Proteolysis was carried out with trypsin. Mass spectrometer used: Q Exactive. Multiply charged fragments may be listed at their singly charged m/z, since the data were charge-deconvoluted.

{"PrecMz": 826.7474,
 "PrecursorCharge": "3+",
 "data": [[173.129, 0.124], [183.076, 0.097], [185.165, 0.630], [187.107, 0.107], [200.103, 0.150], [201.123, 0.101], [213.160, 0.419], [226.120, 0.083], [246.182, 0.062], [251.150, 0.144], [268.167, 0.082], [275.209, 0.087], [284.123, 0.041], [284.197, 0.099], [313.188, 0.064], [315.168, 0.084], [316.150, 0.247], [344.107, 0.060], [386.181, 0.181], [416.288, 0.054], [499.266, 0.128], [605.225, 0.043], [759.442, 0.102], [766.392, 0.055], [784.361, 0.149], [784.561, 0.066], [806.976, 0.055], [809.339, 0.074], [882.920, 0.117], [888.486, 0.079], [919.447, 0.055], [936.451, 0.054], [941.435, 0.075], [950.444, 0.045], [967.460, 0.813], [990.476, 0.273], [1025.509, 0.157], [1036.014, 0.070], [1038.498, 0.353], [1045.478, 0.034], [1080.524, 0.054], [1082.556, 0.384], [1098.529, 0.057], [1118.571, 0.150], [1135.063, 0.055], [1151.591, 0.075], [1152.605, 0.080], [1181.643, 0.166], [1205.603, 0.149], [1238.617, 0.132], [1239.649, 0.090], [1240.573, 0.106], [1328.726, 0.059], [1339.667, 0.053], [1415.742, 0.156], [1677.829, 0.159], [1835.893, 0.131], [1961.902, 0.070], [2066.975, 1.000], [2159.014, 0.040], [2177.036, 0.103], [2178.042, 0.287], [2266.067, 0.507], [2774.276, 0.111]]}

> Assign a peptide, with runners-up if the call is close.
VIAQSGSASFDSFVGHEANSAGLVK - 99%

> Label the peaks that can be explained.
y2 at 246.18, y4 at 416.29, y8 at 759.44, y9 at 888.49, y11 at 1082.56, y12 at 1181.64, y14 at 1415.74, y16 at 1677.83, y17^2+ at 882.92, y18 at 1835.89, y20^2+ at 990.48, y21 at 2066.98, y23 at 2266.07, b2 at 213.16, b3 at 284.20, y22-H2O at 2177.04, y22-NH3 at 2178.04, b11-H2O at 1045.48, a2 at 185.17, int AQ at 200.10, int IAQ at 313.19

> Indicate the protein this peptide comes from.
Carboxylesterase type B domain-containing protein (NEMVEDRAFT_v1g119959, A7SIV4), residues 215 to 239.

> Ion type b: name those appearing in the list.
b2 and b3.

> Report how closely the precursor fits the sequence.
theoretical_mz=826.7468; error=+0.7 ppm.